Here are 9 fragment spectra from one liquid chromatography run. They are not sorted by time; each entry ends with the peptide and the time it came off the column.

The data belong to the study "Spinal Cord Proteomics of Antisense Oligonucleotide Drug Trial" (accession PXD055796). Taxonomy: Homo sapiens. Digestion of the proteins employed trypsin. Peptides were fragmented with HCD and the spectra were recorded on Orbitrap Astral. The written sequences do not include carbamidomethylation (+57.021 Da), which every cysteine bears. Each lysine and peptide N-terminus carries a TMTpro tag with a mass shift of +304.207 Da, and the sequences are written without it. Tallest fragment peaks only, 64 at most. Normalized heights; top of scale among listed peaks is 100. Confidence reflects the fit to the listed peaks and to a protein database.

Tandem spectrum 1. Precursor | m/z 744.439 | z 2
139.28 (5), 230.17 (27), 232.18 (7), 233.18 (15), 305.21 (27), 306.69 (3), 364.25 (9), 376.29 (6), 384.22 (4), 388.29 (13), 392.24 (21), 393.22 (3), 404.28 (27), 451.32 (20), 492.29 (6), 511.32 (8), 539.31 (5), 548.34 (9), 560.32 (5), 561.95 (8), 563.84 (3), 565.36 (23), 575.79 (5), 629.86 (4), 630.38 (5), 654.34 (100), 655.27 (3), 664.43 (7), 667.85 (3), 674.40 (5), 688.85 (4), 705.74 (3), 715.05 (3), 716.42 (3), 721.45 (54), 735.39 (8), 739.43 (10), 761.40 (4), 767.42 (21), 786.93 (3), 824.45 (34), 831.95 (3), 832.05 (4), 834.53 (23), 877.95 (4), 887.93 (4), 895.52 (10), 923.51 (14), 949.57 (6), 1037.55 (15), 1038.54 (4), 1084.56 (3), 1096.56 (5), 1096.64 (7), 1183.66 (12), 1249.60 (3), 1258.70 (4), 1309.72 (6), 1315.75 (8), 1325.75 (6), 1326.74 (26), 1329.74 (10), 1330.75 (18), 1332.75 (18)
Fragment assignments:
305.21 whole tag
364.25 a(1)
384.22 int. IGVN
392.24 b(1)
451.32 y(1)
511.32 a(2)
539.31 b(2)
565.36 y(2)
654.34 b(3)
664.43 y(3)
721.45 y(4)
739.43 a(4)
767.42 b(4)
824.45 b(5)
834.53 y(5)
895.52 a(6)
923.51 b(6)
949.57 y(6)
1037.55 b(7)
1096.64 y(7)
ID: SFDIGVNK (0.99)
Elution time: 6.8 minutes

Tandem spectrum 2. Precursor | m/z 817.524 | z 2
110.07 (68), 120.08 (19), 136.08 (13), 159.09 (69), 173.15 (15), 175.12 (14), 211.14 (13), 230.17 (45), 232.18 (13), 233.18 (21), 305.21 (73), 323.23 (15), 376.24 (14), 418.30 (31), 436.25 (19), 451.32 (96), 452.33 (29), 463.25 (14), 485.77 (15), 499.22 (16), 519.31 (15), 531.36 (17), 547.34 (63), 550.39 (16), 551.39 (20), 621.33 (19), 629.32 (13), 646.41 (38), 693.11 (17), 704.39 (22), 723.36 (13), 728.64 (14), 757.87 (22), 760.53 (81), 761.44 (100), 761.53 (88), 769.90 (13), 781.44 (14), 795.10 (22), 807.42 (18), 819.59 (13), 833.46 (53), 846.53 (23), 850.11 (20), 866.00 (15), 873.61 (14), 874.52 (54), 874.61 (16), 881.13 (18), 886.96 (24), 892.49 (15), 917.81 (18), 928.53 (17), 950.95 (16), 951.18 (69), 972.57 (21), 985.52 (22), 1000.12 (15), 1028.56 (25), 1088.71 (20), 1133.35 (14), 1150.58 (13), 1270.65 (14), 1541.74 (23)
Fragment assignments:
305.21 whole tag
418.30 b(1)
451.32 y(1)
547.34 b(2)
550.39 y(2)
646.41 b(3)
760.53 y(4)
761.44 b(4)
846.53 a(5)
873.61 y(5)
874.52 b(5)
ID: LEVDIPLVK (0.99)
Elution time: 13.0 minutes

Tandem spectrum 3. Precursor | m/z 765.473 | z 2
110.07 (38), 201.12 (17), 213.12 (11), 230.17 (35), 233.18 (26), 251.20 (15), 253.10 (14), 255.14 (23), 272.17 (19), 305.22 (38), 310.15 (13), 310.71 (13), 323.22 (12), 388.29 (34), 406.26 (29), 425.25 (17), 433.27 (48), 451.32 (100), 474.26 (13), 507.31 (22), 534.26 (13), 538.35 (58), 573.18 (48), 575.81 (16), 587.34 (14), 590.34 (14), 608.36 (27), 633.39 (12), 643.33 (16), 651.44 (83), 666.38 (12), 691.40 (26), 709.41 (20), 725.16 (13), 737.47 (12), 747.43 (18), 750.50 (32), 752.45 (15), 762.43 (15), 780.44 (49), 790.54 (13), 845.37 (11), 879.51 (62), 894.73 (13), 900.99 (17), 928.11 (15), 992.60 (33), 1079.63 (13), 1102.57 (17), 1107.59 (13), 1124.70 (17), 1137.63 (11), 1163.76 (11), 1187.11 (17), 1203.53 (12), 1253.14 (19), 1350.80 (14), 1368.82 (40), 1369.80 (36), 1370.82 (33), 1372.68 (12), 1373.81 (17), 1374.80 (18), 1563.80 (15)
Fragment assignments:
305.22 whole tag
406.26 b(1)
451.32 y(1)
507.31 b(2)
538.35 y(2)
590.34 b(3)-H2O
608.36 b(3)
651.44 y(3)
691.40 b(4)-H2O
709.41 b(4)
750.50 y(4)
752.45 a(5)
762.43 b(5)-H2O
780.44 b(5)
879.51 b(6)
992.60 b(7)
1079.63 b(8)
1124.70 y(8)
ID: TTTTAVISK (0.99)
Elution time: 3.9 minutes

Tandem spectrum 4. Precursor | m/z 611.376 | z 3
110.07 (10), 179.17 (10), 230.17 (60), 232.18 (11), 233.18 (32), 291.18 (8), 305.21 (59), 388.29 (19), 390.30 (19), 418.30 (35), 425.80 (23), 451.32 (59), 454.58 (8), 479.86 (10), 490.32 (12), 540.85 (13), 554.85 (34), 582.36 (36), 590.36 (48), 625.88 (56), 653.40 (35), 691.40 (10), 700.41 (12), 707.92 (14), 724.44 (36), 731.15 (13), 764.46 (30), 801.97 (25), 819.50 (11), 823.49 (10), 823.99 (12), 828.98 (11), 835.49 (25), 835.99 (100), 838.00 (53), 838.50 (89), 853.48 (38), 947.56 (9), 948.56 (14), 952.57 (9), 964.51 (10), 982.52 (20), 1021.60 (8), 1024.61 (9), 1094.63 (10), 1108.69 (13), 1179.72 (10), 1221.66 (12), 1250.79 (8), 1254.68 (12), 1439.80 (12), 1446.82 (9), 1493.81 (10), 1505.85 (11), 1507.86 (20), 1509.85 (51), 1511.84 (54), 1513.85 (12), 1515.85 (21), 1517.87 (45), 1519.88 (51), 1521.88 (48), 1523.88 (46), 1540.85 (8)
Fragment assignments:
305.21 whole tag
390.30 a(1)
418.30 b(1)
425.80 b(2)^2+
451.32 y(1)
490.32 b(3)^2+
554.85 b(4)^2+
582.36 y(2)
590.36 b(5)^2+
625.88 b(6)^2+
653.40 y(3)
691.40 b(7)^2+
707.92 y(7)^2+
724.44 y(4)
853.48 y(5)
964.51 y(6)-H2O
982.52 y(6)
1108.69 b(4)
1179.72 b(5)
ID: LKEEAAMK (0.99)
Elution time: 3.9 minutes

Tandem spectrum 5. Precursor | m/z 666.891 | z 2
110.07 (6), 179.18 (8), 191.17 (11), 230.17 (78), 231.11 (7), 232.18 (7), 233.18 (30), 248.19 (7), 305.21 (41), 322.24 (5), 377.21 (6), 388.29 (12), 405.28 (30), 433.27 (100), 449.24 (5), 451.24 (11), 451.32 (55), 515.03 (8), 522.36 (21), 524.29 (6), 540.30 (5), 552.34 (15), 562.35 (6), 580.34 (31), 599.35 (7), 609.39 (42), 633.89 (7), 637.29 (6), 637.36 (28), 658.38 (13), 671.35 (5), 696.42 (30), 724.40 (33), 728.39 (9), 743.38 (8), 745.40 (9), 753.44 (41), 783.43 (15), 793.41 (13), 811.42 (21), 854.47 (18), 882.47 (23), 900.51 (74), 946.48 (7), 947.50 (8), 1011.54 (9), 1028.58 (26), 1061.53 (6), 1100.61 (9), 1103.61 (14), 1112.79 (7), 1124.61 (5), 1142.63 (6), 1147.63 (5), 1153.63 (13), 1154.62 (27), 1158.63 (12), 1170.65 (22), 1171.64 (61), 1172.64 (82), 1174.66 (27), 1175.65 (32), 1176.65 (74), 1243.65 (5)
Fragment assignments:
305.21 whole tag
405.28 a(1)
433.27 b(1)
451.32 y(1)
522.36 y(2)
552.34 a(2)
580.34 b(2)
609.39 y(3)
637.36 b(3)
658.38 prec-NH3^2+
696.42 y(4)
724.40 b(4)
753.44 y(5)
783.43 a(5)
793.41 b(5)-H2O
811.42 b(5)
854.47 a(6)
882.47 b(6)
900.51 y(6)
ID: QFGSSAK (0.99)
Elution time: 2.2 minutes

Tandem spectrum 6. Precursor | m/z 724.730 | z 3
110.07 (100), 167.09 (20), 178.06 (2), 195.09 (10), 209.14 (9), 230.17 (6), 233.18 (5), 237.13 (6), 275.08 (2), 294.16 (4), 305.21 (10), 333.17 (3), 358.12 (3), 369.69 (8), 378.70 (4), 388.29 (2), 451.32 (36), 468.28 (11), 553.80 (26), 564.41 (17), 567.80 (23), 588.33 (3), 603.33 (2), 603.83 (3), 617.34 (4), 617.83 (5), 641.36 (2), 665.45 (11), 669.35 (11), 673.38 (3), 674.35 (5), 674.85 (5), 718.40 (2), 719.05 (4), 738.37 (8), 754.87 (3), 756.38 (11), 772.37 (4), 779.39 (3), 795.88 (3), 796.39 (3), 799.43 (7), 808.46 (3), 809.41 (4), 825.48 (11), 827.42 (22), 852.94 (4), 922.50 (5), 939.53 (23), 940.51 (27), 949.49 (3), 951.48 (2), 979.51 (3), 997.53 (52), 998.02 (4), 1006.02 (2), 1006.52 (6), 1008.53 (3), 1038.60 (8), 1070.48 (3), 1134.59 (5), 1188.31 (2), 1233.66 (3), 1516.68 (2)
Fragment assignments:
110.07 imm H
167.09 int. GH-CO
195.09 int. GH
209.14 int. HV-CO
237.13 int. HV
275.08 int. NC
294.16 int. GHV
305.21 whole tag
451.32 y(1)
468.28 b(1)
564.41 y(2)
567.80 b(8)^2+
588.33 y(7)^2+
641.36 a(3)
665.45 y(3)
669.35 b(3)
673.38 y(9)^2+
674.35 b(10)^2+
674.85 b(10)^2+ isotope
719.05 prec-NH3^3+
738.37 b(4)-H2O
756.38 b(4)
795.88 b(12)-H2O^2+
799.43 a(5)
809.41 b(5)-H2O
825.48 y(4)
827.42 b(5)
922.50 b(6)-H2O
939.53 y(5)
940.51 b(6)
979.51 b(7)-H2O
997.53 b(7)
1038.60 y(6)
1134.59 b(8)
1233.66 b(9)
ID: YSNSALGHVNCTIK (0.99)
Elution time: 4.2 minutes

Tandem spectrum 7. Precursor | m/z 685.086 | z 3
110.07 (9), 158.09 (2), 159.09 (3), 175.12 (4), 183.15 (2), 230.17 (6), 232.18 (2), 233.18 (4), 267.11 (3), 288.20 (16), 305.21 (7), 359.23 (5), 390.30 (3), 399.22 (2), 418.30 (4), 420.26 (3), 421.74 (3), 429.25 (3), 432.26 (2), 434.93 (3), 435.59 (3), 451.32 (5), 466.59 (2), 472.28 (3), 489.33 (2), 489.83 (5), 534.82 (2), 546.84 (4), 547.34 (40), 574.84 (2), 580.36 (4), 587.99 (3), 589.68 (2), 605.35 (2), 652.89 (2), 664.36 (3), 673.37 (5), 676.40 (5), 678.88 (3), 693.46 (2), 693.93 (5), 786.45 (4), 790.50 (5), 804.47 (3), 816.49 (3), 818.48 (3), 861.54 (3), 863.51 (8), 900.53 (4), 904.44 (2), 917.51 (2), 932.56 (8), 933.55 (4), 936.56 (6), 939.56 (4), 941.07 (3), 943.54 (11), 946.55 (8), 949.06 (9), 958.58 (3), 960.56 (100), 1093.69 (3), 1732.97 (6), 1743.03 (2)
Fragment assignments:
110.07 imm H
158.09 y(1)-NH3
175.12 y(1)
267.11 int. HE
288.20 y(2)
305.21 whole tag
390.30 a(1)
418.30 b(1)
432.26 y(7)^2+
472.28 y(8)-NH3^2+
489.83 b(3)^2+
547.34 b(4)^2+
673.37 int. PPVIHE
693.93 b(7)^2+
818.48 y(11)^2+
863.51 y(7)
943.54 y(8)-NH3
960.56 y(8)
1093.69 b(4)
ID: LKQDPPVIHELR (0.99)
Elution time: 4.7 minutes

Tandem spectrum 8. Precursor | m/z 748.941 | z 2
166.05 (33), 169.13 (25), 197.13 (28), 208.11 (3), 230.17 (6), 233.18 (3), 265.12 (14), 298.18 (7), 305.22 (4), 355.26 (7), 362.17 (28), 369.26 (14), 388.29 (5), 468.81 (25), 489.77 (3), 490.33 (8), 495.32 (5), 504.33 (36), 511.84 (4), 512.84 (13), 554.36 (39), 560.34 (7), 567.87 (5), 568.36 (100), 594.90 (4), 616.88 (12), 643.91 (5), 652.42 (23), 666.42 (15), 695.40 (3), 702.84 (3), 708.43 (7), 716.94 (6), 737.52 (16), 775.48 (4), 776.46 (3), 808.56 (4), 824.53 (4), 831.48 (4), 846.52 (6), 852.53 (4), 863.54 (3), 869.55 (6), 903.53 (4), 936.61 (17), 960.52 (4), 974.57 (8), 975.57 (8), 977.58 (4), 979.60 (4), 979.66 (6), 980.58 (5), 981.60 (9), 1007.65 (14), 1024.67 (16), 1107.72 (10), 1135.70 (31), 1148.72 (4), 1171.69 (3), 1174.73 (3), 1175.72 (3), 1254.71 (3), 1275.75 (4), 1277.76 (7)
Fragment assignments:
166.05 y(1)
169.13 int. PV-CO
197.13 int. PV
265.12 y(2)
298.18 y(3)-CH4SO
305.22 whole tag
362.17 y(3)
495.32 b(4)-H2O^2+
504.33 b(4)^2+
568.36 b(5)^2+
616.88 b(6)^2+
666.42 b(7)^2+
716.94 prec-CH4SO^2+
737.52 b(1)
808.56 b(2)
936.61 b(3)
1007.65 b(4)
1135.70 b(5)
ID: KAQAQPVM(ox) (0.99)
Elution time: 1.8 minutes

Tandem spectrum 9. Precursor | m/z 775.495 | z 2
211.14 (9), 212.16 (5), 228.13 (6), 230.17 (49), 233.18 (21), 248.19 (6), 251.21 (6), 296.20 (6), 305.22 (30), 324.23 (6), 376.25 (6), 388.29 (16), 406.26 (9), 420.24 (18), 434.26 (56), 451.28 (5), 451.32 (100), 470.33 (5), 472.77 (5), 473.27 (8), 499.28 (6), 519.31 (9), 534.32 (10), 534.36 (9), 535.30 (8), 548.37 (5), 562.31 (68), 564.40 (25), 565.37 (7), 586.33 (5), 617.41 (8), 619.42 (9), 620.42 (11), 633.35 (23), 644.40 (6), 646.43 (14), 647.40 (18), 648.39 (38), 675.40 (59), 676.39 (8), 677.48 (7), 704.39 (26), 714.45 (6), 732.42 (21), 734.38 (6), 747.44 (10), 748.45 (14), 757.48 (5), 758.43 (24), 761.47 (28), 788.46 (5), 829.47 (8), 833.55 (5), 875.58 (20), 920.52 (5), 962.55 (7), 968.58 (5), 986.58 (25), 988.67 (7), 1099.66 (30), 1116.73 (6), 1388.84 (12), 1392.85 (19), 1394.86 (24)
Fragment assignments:
211.14 int. PL
305.22 whole tag
324.23 int. PLI
406.26 a(1)
434.26 b(1)
451.32 y(1)
534.32 a(2)
562.31 b(2)
564.40 y(2)
647.40 a(3)
675.40 b(3)
677.48 y(3)
758.43 b(4)-H2O
875.58 y(5)
968.58 b(6)-H2O
986.58 b(6)
988.67 y(6)
1099.66 b(7)
1116.73 y(7)
ID: EQLTPLIK (0.99)
Elution time: 8.0 minutes